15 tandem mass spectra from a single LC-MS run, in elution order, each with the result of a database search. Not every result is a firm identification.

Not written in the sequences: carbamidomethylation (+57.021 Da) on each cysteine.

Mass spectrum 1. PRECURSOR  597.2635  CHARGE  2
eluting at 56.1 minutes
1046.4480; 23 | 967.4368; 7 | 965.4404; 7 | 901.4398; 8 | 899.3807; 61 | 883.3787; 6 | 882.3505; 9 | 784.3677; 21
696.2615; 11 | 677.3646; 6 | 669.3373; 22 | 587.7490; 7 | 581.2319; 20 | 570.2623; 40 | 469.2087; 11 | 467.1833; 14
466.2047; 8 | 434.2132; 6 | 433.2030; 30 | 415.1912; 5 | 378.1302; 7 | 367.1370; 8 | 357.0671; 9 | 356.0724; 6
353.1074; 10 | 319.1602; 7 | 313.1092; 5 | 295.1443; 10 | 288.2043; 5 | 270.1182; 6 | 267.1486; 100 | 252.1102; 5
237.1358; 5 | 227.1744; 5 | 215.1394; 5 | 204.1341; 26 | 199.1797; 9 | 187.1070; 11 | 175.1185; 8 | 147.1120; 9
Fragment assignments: 147.1120 is y1+ +K; 204.1341 is y2+ +G; 319.1602 is y3+ +N[+0.9840]; 433.2030 is y4+ +N; 570.2623 is y5+ +H; 669.3373 is y6+ +V; 784.3677 is y7+ +D; 899.3807 is y8+ +D; 1046.4480 is y9+ +F; 295.1443 is b2+ +FF; 187.1070 is y2-NH3+; 415.1912 is y4-H2O+; 882.3505 is y8-NH3+; 267.1486 is a2+; 237.1358 is VH internal; 252.1102 is HN internal; 367.1370 is HNN[+0.9840] internal; 378.1302 is FDD internal; 466.2047 is DVHN internal
Peptide: FFDDVHNN[+0.9840]GK
Conf.: very high, 98%
Modifications: deamidation on N8; Measured neutral mass: 1192.512 Da; Order not shown by the fragments: none

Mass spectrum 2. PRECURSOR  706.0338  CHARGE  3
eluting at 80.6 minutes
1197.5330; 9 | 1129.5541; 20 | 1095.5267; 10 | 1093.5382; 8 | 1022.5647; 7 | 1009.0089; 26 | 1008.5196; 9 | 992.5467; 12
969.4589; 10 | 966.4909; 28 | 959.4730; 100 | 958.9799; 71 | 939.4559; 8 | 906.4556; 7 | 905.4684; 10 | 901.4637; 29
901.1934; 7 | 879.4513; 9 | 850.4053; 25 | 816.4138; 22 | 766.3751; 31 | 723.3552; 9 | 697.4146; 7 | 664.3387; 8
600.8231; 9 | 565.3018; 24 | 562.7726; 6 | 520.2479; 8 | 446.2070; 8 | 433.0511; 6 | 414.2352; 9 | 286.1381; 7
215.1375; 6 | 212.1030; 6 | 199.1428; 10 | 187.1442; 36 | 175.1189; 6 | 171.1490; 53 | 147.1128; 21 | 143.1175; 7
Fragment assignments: 175.1189 is y1+ +R; 664.3387 is y5+; 850.4053 is y7+ +GE; 1093.5382 is y9+ +DK; 816.4138 is y14++; 901.4637 is y16++ +GL; 958.9799 is y17++ +D; 1008.5196 is y18++ +V; 199.1428 is b2+ +VV; 1022.5647 is b10+; 171.1490 is a2+; 286.1381 is DGL internal; 414.2352 is KGEV internal; 959.4730 is y17++ isotope
Peptide: VVDGLGRPLDDKGEVENFR via the M+1 peak
Conf.: high, 90%
Modifications: none; Measured neutral mass: 2115.080 Da (M+1 peak); Order not shown by the fragments: G4-L5, G6-D10, D11-K12, G13-E14, V15-F18

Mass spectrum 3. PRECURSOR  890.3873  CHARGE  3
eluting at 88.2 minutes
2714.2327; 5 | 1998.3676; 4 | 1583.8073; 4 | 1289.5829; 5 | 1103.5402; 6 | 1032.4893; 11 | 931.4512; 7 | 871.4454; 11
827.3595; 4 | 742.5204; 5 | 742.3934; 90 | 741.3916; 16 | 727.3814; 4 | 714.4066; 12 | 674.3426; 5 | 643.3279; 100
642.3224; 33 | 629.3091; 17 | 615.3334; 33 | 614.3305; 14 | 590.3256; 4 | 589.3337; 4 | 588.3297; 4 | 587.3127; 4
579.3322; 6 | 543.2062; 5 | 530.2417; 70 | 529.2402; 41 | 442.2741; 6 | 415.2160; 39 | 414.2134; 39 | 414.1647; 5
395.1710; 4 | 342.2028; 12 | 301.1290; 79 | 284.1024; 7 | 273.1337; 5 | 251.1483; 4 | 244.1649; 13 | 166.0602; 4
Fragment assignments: 244.1649 is y2+ +PK; 587.3127 is y5+ +QSQ; 674.3426 is y6+ +S; 931.4512 is y8+ +EQ; 1032.4893 is y9+ +T; 1103.5402 is y10+ +A; 1289.5829 is y12+ +GE; 414.1647 is b5-H2O+; 543.2062 is b6-H2O+
Peptide: SADSAEISSEMAAEGEATEQSQSQPK via the M+1 peak
Conf.: high, 90%
Modifications: none; Measured neutral mass: 2668.140 Da (M+1 peak); Order not shown by the fragments: S1-E14, G15-E16, E19-Q20, Q22-Q24, P25-K26

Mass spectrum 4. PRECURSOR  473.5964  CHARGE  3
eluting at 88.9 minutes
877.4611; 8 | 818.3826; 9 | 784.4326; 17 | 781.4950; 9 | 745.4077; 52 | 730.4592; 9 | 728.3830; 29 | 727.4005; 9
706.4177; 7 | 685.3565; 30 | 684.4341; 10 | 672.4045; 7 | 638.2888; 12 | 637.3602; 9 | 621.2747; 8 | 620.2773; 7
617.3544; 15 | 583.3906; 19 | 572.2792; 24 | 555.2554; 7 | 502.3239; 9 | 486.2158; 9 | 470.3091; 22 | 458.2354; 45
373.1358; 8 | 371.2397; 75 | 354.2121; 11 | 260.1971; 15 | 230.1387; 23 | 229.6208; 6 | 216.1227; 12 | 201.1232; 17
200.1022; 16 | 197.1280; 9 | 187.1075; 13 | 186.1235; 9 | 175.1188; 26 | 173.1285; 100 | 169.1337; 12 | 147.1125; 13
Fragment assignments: 175.1188 is y1+ +R; 371.2397 is y3+ +PV; 186.1235 is y3++; 470.3091 is y4+ +V; 583.3906 is y5+ +L; 684.4341 is y6+ +T; 781.4950 is y7+ +P; 638.2888 is b6+; 354.2121 is y3-NH3+; 620.2773 is b6-H2O+; 818.3826 is b8-H2O+
Peptide: NN[+0.9840]GHTLPTLVPVR
Conf.: moderate, 70%
Runners-up: N[+0.9840]NGHTLPTLVPVR (very low, 30%)
Measured neutral mass: 1417.767 Da

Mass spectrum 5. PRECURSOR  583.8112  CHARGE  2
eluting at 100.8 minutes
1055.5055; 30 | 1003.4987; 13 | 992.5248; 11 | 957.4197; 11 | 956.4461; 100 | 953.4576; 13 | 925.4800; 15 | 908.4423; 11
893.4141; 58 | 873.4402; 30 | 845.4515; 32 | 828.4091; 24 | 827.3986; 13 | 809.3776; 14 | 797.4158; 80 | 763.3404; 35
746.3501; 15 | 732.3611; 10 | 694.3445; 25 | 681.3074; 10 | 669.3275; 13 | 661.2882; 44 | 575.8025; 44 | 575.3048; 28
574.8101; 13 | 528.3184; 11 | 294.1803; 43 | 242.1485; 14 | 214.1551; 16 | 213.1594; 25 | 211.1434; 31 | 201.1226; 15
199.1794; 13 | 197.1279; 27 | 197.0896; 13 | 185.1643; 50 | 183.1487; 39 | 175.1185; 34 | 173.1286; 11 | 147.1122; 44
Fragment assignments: 147.1122 is y1+ +K; 294.1803 is y2+ +F; 797.4158 is y7+; 925.4800 is y8+ +Q; 242.1485 is b2+ +QL; 661.2882 is b6+; 873.4402 is b8+ +VL; 908.4423 is y8-NH3+; 214.1551 is a2+; 845.4515 is a8+; 574.8101 is p-H2O++
Peptide: QLQPGDVLFK, carrying a sodium ion in place of a proton (+21.982 Da) at an undetermined site
Conf.: high, 90%
Measured neutral mass: 1165.608 Da

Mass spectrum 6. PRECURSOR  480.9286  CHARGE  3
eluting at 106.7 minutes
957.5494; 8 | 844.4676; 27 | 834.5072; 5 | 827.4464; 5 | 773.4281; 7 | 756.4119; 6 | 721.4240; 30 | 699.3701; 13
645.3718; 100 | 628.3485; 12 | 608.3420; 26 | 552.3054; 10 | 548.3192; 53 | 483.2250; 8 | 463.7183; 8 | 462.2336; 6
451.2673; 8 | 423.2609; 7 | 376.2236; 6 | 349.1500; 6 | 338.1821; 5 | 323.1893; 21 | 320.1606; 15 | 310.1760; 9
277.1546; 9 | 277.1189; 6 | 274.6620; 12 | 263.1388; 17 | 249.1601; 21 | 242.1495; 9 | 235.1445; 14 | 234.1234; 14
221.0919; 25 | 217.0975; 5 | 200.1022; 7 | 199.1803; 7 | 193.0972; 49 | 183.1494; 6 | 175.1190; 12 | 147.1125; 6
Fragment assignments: 175.1190 is y1+ +R; 338.1821 is y2+ +Y; 451.2673 is y3+ +L; 548.3192 is y4+ +P; 274.6620 is y4++; 645.3718 is y5+ +P; 323.1893 is y5++; 773.4281 is y6+ +Q; 844.4676 is y7+ +A; 957.5494 is y8+ +I; 221.0919 is b2+ +GY; 320.1606 is b3+ +V; 483.2250 is b4+ +Y; 628.3485 is y5-NH3+; 827.4464 is y7-NH3+; 193.0972 is a2+; 200.1022 is AQ internal; 235.1445 is YV-CO internal; 249.1601 is YI-CO internal; 263.1388 is YV internal; 277.1546 is YI internal; 376.2236 is VYI internal
Peptide: GYVYIAQPPLYR via the M+1 peak
Conf.: very high, 99%
Modifications: none; Measured neutral mass: 1439.764 Da (M+1 peak); Order not shown by the fragments: G1-Y2

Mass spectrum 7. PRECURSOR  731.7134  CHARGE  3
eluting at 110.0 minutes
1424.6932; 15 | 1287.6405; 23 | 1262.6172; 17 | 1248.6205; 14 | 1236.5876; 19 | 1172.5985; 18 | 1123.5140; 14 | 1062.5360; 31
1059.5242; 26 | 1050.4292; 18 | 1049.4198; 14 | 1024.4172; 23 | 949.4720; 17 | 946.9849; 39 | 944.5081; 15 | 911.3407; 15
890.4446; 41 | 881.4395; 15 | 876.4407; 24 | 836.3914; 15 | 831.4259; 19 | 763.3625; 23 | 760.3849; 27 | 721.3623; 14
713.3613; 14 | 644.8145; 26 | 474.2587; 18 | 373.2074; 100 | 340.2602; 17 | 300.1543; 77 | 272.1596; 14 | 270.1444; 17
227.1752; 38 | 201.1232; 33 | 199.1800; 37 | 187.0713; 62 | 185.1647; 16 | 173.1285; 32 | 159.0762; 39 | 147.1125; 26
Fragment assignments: 147.1125 is y1+ +K; 373.2074 is y3+ +PE; 474.2587 is y4+ +T; 760.3849 is y7+ +TNA; 831.4259 is y8+ +A; 944.5081 is y9+ +L; 1059.5242 is y10+ +D; 1172.5985 is y11+ +L; 1287.6405 is y12+ +D; 1424.6932 is y13+ +H; 890.4446 is y17++; 946.9849 is y18++ +L; 187.0713 is b2+ +DA; 300.1543 is b3+ +L; 1248.6205 is b12+; 881.4395 is y17-H2O++; 159.0762 is a2+; 272.1596 is a3+; 199.1800 is LL-CO internal; 227.1752 is LL internal; 270.1444 is ATP internal
Peptide: DALLGVQAHDLDLATNATPEK via the M+1 peak
Conf.: very high, 99%
Modifications: none; Measured neutral mass: 2192.118 Da (M+1 peak); Order not shown by the fragments: D1-A2, G5-A8, T15-A17, P19-E20

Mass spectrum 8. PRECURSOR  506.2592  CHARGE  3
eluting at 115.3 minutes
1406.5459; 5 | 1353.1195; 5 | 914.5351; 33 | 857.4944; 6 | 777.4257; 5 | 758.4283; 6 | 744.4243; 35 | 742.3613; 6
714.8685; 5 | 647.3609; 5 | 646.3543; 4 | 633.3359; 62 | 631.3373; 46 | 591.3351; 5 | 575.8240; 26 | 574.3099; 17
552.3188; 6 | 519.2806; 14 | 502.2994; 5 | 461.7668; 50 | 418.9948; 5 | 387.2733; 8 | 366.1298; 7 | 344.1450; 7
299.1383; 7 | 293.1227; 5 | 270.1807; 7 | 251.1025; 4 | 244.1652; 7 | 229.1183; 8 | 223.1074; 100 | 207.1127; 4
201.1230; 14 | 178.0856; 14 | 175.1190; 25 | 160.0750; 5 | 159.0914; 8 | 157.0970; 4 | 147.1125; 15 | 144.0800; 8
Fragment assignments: 175.1190 is y1+ +R; 591.3351 is y4+ +PYR; 461.7668 is y7++ +FLA; 519.2806 is y8++ +D; 575.8240 is y9++ +L; 633.3359 is y10++ +D; 714.8685 is y11++ +Y; 251.1025 is b2+ +SY; 366.1298 is b3+ +D; 574.3099 is y4-NH3+; 758.4283 is y6-NH3+; 223.1074 is a2+; 201.1230 is DL-CO internal; 229.1183 is DL internal; 344.1450 is DLD internal
Peptide: SYDLDFLAPYRR via the M+1 peak
Conf.: very high, 99%
Modifications: none; Measured neutral mass: 1515.756 Da (M+1 peak); Order not shown by the fragments: F6-A8, P9-R11

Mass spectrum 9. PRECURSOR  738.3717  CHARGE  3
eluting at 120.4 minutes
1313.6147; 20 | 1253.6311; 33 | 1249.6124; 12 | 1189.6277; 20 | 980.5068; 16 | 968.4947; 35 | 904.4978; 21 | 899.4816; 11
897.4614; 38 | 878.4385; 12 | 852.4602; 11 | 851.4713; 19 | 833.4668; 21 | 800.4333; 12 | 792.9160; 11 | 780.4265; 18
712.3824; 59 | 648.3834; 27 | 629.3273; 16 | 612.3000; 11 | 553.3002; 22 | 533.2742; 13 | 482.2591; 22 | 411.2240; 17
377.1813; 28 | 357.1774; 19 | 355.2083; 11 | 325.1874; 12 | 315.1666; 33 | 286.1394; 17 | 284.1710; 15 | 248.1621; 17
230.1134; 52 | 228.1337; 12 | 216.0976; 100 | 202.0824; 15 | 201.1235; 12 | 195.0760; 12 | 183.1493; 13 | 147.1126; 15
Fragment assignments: 147.1126 is y1+ +K; 248.1621 is y2+ +T; 411.2240 is y3+ +Y; 482.2591 is y4+ +A; 553.3002 is y5+ +A; 780.4265 is y7+ +NL; 851.4713 is y8+ +A; 980.5068 is y9+ +E; 1313.6147 is y12+ +GEM[+15.9949]; 230.1134 is b2+ +TQ; 377.1813 is b3+ +F; 533.2742 is b5+ +VG; 800.4333 is b8+ +GPI; 648.3834 is y6-H2O+; 325.1874 is y6-NH3++; 833.4668 is y8-H2O+; 1249.6124 is y12-CH4SO+; 286.1394 is VGE internal
Peptide: TQFVGGPIVGEM[+15.9949]EANLAAYTK via the M+1 peak
Conf.: very high, 99%
Modifications: oxidation on M12; Measured neutral mass: 2212.093 Da (M+1 peak); Order not shown by the fragments: T1-Q2, V4-G5, G6-I8, G10-M12, N15-L16

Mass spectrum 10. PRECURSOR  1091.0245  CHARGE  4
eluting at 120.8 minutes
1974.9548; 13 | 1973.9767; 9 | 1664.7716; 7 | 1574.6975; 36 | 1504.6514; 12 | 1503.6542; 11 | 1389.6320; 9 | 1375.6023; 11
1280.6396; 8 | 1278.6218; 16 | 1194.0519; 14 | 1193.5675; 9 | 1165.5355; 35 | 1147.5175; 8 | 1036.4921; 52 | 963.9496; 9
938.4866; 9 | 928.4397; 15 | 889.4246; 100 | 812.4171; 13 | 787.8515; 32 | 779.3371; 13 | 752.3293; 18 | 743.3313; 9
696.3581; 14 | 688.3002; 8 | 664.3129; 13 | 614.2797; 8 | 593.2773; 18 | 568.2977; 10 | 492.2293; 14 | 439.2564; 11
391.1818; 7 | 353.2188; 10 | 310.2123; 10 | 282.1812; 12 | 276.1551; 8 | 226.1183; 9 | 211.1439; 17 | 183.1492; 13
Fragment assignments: 276.1551 is y2+ +EK; 391.1818 is y3+ +D; 492.2293 is y4+ +T; 593.2773 is y5+ +T; 664.3129 is y6+ +A; 889.4246 is y8+ +PQ; 1036.4921 is y9+ +F; 1165.5355 is y10+ +E; 1278.6218 is y11+ +L; 1664.7716 is y14+ +EEQ; 1973.9767 is y17+ +PIV; 1375.6023 is b12+; 688.3002 is b12++; 1503.6542 is b13+ +Q; 752.3293 is b13++; 1574.6975 is b14+ +A; 787.8515 is b14++; 928.4397 is b17++ +PLA; 963.9496 is b18++ +A; 1193.5675 is b23++; 1147.5175 is y10-H2O+; 743.3313 is b13-H2O++; 779.3371 is b14-NH3++; 183.1492 is PL-CO internal; 211.1439 is PL internal; 226.1183 is PQ internal; 282.1812 is APL internal; 310.2123 is PIV internal; 353.2188 is APLA internal; 439.2564 is PIVE internal; 568.2977 is PIVEE internal; 614.2797 is PQATTD internal; 696.3581 is PIVEEQ internal; 1504.6514 is b13+ isotope
Peptide: NPQQQAHQNEAEQAPLAASTEAAPIVEEQLEFPQATTDEK via the M+2 peak
Conf.: high, 90%
Modifications: none; Measured neutral mass: 4360.069 Da (M+2 peak); Order not shown by the fragments: N1-E12, P15-A17, S19-A23, P24-V26, E27-Q29, P33-Q34, E39-K40

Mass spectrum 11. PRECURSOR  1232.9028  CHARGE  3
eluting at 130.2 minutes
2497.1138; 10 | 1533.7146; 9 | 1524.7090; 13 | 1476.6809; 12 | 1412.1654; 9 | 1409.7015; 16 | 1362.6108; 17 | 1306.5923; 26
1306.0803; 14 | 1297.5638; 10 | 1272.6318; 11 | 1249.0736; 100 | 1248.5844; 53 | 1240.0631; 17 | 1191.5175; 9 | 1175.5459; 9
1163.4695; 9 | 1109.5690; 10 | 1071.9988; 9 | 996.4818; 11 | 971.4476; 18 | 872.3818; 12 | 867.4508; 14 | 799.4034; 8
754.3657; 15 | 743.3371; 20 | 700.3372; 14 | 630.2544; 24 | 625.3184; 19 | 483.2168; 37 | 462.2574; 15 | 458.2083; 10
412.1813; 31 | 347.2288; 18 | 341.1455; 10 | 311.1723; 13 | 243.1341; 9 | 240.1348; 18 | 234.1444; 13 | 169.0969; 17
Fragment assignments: 234.1444 is y2+ +SK; 347.2288 is y3+ +L; 462.2574 is y4+ +D; 625.3184 is y5+ +Y; 754.3657 is y6+ +E; 867.4508 is y7+ +L; 996.4818 is y8+ +E; 1109.5690 is y9+ +L; 1272.6318 is y10+ +Y; 1409.7015 is y11+ +H; 1524.7090 is y12+ +D; 1306.0803 is y21++; 1362.6108 is y22++ +L; 1412.1654 is y23++ +V; 1476.6809 is y24++ +E; 341.1455 is b4+; 412.1813 is b5+ +A; 483.2168 is b6+ +A; 630.2544 is b7+ +M[+15.9949]; 743.3371 is b8+ +L; 872.3818 is b9+ +E; 971.4476 is b10+ +V; 1191.5175 is y19-NH3++; 1240.0631 is y20-NH3++; 1297.5638 is y21-NH3++; 169.0969 is PA internal; 240.1348 is PAA internal; 243.1341 is LE internal; 311.1723 is PAAA internal; 458.2083 is PAAAM[+15.9949] internal; 1306.5923 is y21++ isotope
Peptide: GDPAAAM[+15.9949]LEVLDPEQNNNFQDHYLELEYDLSK via the M+2 peak
Conf.: very high, 98%
Modifications: oxidation on M7; Measured neutral mass: 3695.687 Da (M+2 peak); Order not shown by the fragments: G1-A4, D12-Q20, S31-K32

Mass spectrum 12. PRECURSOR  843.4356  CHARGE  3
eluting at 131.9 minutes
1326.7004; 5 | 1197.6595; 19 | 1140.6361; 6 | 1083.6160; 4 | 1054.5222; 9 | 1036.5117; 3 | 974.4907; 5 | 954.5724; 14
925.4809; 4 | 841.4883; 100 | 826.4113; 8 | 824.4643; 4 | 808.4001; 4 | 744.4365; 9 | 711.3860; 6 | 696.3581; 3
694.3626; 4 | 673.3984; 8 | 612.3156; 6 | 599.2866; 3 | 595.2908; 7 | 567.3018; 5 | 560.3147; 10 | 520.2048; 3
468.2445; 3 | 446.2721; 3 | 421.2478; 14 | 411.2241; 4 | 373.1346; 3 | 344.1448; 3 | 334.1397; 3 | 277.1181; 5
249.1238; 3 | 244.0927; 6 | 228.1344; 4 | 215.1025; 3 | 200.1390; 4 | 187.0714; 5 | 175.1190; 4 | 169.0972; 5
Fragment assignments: 175.1190 is y1+ +R; 446.2721 is y4+ +SAL; 560.3147 is y5+ +N; 673.3984 is y6+ +I; 744.4365 is y7+ +A; 841.4883 is y8+ +P; 421.2478 is y8++; 954.5724 is y9+ +L; 1083.6160 is y10+ +E; 1140.6361 is y11+ +G; 1197.6595 is y12+ +G; 1326.7004 is y13+ +E; 228.1344 is b2+ +QV; 612.3156 is b6+; 711.3860 is b7+ +V; 826.4113 is b8+ +D; 925.4809 is b9+ +V; 1054.5222 is b10+ +E; 824.4643 is y8-NH3+; 595.2908 is b6-NH3+; 694.3626 is b7-NH3+; 808.4001 is b8-H2O+; 1036.5117 is b10-H2O+; 200.1390 is a2+; 169.0972 is PA internal; 187.0714 is EG internal; 215.1025 is VD internal; 244.0927 is EGG internal; 249.1238 is EF-CO internal; 277.1181 is EF internal; 334.1397 is FEG internal; 344.1448 is DVE internal; 373.1346 is EGGE internal; 411.2241 is PVVD internal
Peptide: QVMGPVVDVEFEGGELPAINSALR via the M+1 peak
Conf.: very high, 99%
Modifications: none; Measured neutral mass: 2527.285 Da (M+1 peak); Order not shown by the fragments: Q1-V2, M3-V6, S21-L23

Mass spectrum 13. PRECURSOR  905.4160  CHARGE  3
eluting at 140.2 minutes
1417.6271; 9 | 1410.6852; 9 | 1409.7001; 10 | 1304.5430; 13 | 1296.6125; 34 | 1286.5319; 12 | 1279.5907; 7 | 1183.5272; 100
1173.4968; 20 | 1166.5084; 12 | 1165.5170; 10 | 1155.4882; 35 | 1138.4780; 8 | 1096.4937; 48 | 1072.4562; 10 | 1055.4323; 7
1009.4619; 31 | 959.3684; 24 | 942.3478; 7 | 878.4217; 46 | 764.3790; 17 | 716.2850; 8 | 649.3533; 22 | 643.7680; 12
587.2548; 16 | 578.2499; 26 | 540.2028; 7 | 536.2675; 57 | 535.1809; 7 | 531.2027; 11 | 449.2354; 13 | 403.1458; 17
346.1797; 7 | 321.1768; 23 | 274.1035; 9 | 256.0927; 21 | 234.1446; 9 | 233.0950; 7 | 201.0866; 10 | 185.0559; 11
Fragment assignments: 234.1446 is y2+ +SK; 321.1768 is y3+ +S; 449.2354 is y4+ +Q; 536.2675 is y5+ +S; 649.3533 is y6+ +I; 764.3790 is y7+ +D; 878.4217 is y8+ +N; 1009.4619 is y9+ +M; 1096.4937 is y10+ +S; 1183.5272 is y11+ +S; 1296.6125 is y12+ +I; 1409.7001 is y13+ +L; 274.1035 is b3+ +DSA; 403.1458 is b4+ +E; 531.2027 is b5+ +Q; 716.2850 is b7+ +GQ; 959.3684 is b9+ +NE; 1072.4562 is b10+ +I; 1173.4968 is b11+ +T; 1304.5430 is b12+ +M; 1417.6271 is b13+ +L; 1165.5170 is y11-H2O+; 1166.5084 is y11-NH3+; 1279.5907 is y12-NH3+; 185.0559 is b2-H2O+; 256.0927 is b3-H2O+; 942.3478 is b9-NH3+; 1055.4323 is b10-NH3+; 1155.4882 is b11-H2O+; 1286.5319 is b12-H2O+; 201.0866 is AE internal; 233.0950 is TM internal; 346.1797 is ITM internal
Peptide: DSAEQGQNEITMLISSMNDISQSSK via the M+1 peak
Conf.: very high, 99%
Modifications: none; Measured neutral mass: 2713.226 Da (M+1 peak); Order not shown by the fragments: D1-A3, G6-Q7, N8-E9, S24-K25

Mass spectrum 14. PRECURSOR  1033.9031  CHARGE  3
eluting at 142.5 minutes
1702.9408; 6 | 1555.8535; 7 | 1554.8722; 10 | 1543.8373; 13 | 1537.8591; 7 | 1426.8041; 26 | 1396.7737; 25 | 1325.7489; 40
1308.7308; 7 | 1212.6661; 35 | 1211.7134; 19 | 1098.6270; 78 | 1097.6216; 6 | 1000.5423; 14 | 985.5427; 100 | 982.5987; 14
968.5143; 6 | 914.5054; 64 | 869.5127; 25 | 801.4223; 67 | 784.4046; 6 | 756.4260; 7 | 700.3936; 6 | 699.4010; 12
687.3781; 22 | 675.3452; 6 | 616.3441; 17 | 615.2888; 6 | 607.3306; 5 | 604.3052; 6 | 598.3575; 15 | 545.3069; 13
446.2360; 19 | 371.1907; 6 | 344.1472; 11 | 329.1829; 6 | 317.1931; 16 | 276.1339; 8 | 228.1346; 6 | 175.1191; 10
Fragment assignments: 175.1191 is y1+ +R; 317.1931 is y3+ +AA; 446.2360 is y4+ +E; 545.3069 is y5+ +V; 616.3441 is y6+ +A; 687.3781 is y7+ +A; 801.4223 is y8+ +N; 914.5054 is y9+ +L; 985.5427 is y10+ +A; 1098.6270 is y11+ +L; 1211.7134 is y12+ +L; 1426.8041 is y14+ +TN; 1554.8722 is y15+ +Q; 598.3575 is b5+; 699.4010 is b6+ +T; 756.4260 is b7+ +G; 869.5127 is b8+ +L; 982.5987 is b9+ +I; 1097.6216 is b10+ +D; 1325.7489 is b12+ +DI; 1396.7737 is b13+ +A; 1543.8373 is b14+ +F; 1000.5423 is b18++; 784.4046 is y8-NH3+; 968.5143 is y10-NH3+; 1308.7308 is y13-NH3+; 228.1346 is VQ internal; 276.1339 is FQ internal; 329.1829 is TNL internal; 344.1472 is IDD internal; 371.1907 is QEI internal
Peptide: KVQEITGLIDDIAFQTNLLALNAAVEAAR via the M+2 peak
Conf.: very high, 99%
Modifications: none; Measured neutral mass: 3098.687 Da (M+2 peak); Order not shown by the fragments: K1-I5, D11-I12, T16-N17

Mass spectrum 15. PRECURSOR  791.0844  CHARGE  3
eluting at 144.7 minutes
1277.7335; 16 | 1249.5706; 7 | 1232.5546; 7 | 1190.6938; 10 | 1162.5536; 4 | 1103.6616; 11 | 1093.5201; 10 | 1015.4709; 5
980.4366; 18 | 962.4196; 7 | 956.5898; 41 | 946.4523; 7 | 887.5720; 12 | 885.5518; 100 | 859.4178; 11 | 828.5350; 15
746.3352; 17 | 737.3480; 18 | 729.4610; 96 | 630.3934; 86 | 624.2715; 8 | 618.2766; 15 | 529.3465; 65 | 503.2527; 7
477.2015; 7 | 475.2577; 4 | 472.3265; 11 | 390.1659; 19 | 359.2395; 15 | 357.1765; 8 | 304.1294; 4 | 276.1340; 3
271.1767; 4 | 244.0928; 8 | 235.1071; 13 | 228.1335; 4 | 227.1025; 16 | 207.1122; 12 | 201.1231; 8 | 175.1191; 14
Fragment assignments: 175.1191 is y1+ +R; 359.2395 is y3+ +AL; 472.3265 is y4+ +L; 529.3465 is y5+ +G; 630.3934 is y6+ +T; 729.4610 is y7+ +V; 828.5350 is y8+ +V; 885.5518 is y9+ +G; 956.5898 is y10+ +A; 1103.6616 is y11+ +F; 1190.6938 is y12+ +S; 1277.7335 is y13+ +S; 235.1071 is b2+ +FS; 624.2715 is b5+ +PEY; 737.3480 is b6+ +L; 980.4366 is b8+ +DQ; 1093.5201 is b9+ +I; 271.1767 is y2-NH3+; 962.4196 is b8-H2O+; 1162.5536 is b10-H2O+; 1249.5706 is b11-H2O+; 207.1122 is a2+; 201.1231 is IS internal; 227.1025 is PE internal; 228.1335 is AGV internal; 244.0928 is DQ internal; 276.1340 is FAG internal; 357.1765 is LDQ internal; 390.1659 is PEY internal; 477.2015 is SPEY internal; 503.2527 is PEYL internal; 618.2766 is PEYLD internal; 746.3352 is PEYLDQ internal
Peptide: FSPEYLDQISSFAGVVTGLALR via the M+1 peak
Conf.: very high, 99%
Modifications: none; Measured neutral mass: 2370.231 Da (M+1 peak); Order not shown by the fragments: F1-S2, P3-Y5, D7-Q8, A20-L21

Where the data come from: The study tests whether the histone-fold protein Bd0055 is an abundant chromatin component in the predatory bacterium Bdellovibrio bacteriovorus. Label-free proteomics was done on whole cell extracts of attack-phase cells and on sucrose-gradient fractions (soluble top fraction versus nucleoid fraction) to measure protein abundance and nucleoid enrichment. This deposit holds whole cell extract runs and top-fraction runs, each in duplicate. Experimental condition: organism: Bdellovibrio bacteriovorus; material: cells; extract: whole cell extract; method: Q Exactive, HCD, 120 min gradient. The digest was prepared with trypsin. Fragmented using HCD.